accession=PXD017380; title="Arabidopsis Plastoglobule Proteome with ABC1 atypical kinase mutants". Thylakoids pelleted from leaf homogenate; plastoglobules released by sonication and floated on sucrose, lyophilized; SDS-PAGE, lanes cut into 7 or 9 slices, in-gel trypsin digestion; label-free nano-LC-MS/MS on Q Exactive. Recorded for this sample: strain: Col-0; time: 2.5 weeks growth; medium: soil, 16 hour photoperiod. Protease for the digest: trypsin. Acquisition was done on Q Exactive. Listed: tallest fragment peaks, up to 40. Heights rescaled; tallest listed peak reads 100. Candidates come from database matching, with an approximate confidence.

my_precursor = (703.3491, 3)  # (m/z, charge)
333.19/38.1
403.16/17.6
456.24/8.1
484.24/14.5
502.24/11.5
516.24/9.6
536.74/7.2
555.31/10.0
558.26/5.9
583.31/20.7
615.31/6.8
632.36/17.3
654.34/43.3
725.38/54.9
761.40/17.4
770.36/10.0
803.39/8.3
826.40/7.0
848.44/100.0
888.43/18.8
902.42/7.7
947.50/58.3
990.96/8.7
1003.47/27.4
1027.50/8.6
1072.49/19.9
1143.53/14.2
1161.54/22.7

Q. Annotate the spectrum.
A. [(333.19, "y2"), (456.24, "a4"), (484.24, "b4"), (502.24, "b9++"), (536.74, "b10-H2O++"), (555.31, "a5"), (583.31, "b5"), (632.36, "y4"), (654.34, "b6"), (725.38, "b7"), (761.40, "y5"), (848.44, "y6"), (888.43, "b8"), (947.50, "y7"), (1003.47, "b9"), (1072.49, "b10-H2O"), (1143.53, "b11-H2O"), (1161.54, "b11")]

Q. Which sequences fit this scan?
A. AFQHVAAYDSAVSEWLWK 99%

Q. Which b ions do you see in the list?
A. b4, b5, b6, b7, b8, b9 and b11.